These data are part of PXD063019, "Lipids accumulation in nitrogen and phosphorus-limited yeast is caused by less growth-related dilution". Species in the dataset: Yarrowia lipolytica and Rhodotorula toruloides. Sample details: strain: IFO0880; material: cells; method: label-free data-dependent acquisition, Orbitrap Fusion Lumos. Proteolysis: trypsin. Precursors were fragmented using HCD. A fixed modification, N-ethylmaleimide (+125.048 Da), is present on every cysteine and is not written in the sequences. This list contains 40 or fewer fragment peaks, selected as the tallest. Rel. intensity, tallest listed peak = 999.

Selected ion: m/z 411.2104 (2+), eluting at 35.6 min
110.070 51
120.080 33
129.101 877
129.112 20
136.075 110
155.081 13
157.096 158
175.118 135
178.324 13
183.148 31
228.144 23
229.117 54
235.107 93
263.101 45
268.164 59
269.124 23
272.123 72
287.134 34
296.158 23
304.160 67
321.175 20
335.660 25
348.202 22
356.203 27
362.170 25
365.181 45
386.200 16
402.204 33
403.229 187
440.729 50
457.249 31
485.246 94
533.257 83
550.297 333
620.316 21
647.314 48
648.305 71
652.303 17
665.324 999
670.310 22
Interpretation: GVDFVER
Conf.: 98%
Modified residues: none
Elemental formula: C36H56N10O12
Calculated mass: 820.4079 Da
Mass error: -2.0 ppm
Share of listed intensity explained: 78%
Backbone bonds with an ion: 5 of 6
Protein: Glutathione S-transferase (FGENESH: predicted gene_1.453, A0A0K3C7D6)
Position in protein: 35-41
Observed mass: 820.406 Da
Residues the ladder does not order: G1-V2
Assigned peaks: 120.08: F immonium; 129.10: a2; 129.11: R immonium; 157.10: b2; 175.12: y1; 229.12: int VE; 235.11: int DF-28; 263.10: int DF; 272.12: b3; 287.13: y2-17; 304.16: y2; 362.17: int VDF; 386.20: y3-17; 402.20: parent-18^2+; 403.23: y3; 550.30: y4; 665.32: y5